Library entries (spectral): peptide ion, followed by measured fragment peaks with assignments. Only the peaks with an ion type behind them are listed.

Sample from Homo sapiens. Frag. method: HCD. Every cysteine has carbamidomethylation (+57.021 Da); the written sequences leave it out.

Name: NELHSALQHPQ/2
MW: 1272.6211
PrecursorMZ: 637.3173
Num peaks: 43
110.072 30 imm. H
130.050 7 y1-17
147.077 22 y1
216.098 11 a2
223.156 4 int(LH-28)
225.099 7 int(HS)
226.083 10 b2-18
227.066 2 b2-17
227.103 8 y2-17
235.119 6 int(HP)
244.093 23 b2
244.130 100 y2
251.151 11 int(LH)
339.165 3 b3-18
340.151 3 b3-17
357.177 11 b3
363.178 7 y3-18
381.188 8 y3
409.220 5 int(LHSA)
450.243 4 int(ALQH)
459.238 4 y8^2
466.243 4 a4
477.210 3 b4-17
494.236 9 b4
506.769 2 y9-18^2
563.260 3 b5-18
581.269 6 b5
622.331 5 y5
634.294 6 b6-18
652.306 7 b6
693.368 11 y6
748.370 3 b7-17
765.393 8 b7
780.400 27 y7
875.441 3 b8-18
876.430 3 b8-17
893.449 11 b8
899.448 3 y8-18
917.457 14 y8
1002.513 4 a9
1012.500 3 b9-18
1013.489 4 b9-17
1030.515 8 b9
Probability: 99%

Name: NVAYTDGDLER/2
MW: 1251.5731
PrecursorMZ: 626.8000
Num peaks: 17
87.056 4 a1
88.040 7 imm. D
136.076 12 imm. Y
175.120 17 y1
186.125 100 a2
207.114 29 int(AY-28)
214.120 59 b2
217.083 4 int(TD)
235.109 14 int(AY)
268.130 6 b3-17
285.157 27 b3
417.249 15 y3
589.296 23 y5
704.330 12 y6
805.372 28 y7
968.437 32 y8
1039.473 69 y9
Probability: 99%

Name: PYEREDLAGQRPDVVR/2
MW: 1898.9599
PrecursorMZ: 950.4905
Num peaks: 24
175.119 4 y1
373.257 14 y3
471.259 1 y4-17
546.270 3 b4
585.337 5 y5
675.312 4 b5
746.902 1 y13-18^2
747.402 3 y13-17^2
755.916 6 y13^2
764.367 7 b13^2
790.338 17 b6
813.899 1 b14^2
863.436 7 b15^2
941.486 75 prec-18^2
941.982 100 prec-17^2
974.464 1 b8
1092.640 2 y10-18
1093.637 2 y10-18 13C
1110.643 11 y10
1208.653 1 y11-17
1225.662 3 y11
1315.644 1 b11
1527.727 6 b13
1725.861 1 b15
Probability: 99%

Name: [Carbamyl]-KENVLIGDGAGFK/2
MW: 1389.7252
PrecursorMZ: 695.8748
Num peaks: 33
120.081 17 imm. F
129.102 22 y1-18
130.086 8 y1-17
144.113 20 a1
147.113 18 y1
186.124 22 int(NV-28)
214.119 17 int(NV)
244.093 11 int(EN)
273.156 5 a2
284.125 45 b2-17
294.182 15 y2
301.114 4 int(GDGA)
301.151 10 b2
325.151 9 int(ENV-18)
327.204 11 int(NVL)
343.160 10 int(ENV)
351.203 26 y3
398.167 46 b3-17
415.194 14 b3
422.240 9 y4
479.262 55 y5
486.267 6 a4
497.236 22 b4-17
514.263 11 b4
594.289 12 y6
633.301 4 y7-18
651.311 100 y7
764.396 89 y8
859.470 7 y9-18
877.480 94 y9
976.546 17 y10
1090.593 31 y11
1219.641 4 y12
Probability: 99%

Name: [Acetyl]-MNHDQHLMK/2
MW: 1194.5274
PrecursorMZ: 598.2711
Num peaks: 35
110.072 45 imm. H
129.102 57 y1-18
130.087 23 y1-17
146.063 14 a1
147.113 53 y1
174.058 11 b1
260.142 12 y2-18
278.153 83 y2
381.150 11 int(HDQ)
391.236 27 y3
394.643 5 b6-17^2
397.162 14 a3
403.156 100 b6^2
425.159 10 b3
451.182 12 b7-17^2
454.724 32 y7^2
459.698 68 b7^2
503.227 12 y8-17^2
511.746 36 y8^2
525.218 13 b8^2
528.297 12 y4
540.187 34 b4
589.263 15 prec-18^2
589.761 42 prec-17^2
639.332 5 y5-17
656.353 19 y5
668.244 46 b5
771.388 40 y6
777.307 17 a6
788.271 17 b6-17
805.306 71 b6
890.391 14 a7
901.360 7 b7-17
908.434 18 y7
918.388 33 b7
Probability: 99%

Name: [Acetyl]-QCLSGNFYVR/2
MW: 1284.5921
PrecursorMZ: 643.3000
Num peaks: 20
120.081 1 imm. F
158.093 1 y1-17
175.119 16 y1
274.188 13 y2
303.113 2 a2
314.082 6 b2-17
331.108 45 b2
416.198 3 a3
437.255 14 y3
444.197 1 b3
513.213 2 b4-18
531.224 2 b4
584.319 11 y4
698.363 9 y5
755.386 48 y6
824.408 2 y7-18
825.387 2 y7-17
832.333 2 b7-17
842.418 100 y7
955.502 25 y8
Probability: 90%